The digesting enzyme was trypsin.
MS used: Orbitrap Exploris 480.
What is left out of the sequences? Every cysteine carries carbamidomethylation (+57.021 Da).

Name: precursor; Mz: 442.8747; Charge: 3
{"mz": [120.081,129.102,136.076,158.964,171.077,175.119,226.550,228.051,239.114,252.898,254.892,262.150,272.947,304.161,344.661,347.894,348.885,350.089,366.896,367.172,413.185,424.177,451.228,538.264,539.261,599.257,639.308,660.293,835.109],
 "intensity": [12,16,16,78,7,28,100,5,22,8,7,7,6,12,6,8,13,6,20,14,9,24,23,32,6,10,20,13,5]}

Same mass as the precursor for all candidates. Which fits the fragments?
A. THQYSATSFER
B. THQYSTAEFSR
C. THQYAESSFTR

A

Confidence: 99%
Assigned peaks: Imm-F at 120.08 | Imm-Y at 136.08 | y1 at 175.12 | b2 at 239.11 | y2 at 304.16 | b6²⁺ at 344.66 | b3 at 367.17 | y3 at 451.23 | y4 at 538.26 | b5-H2O at 599.26 | y5 at 639.31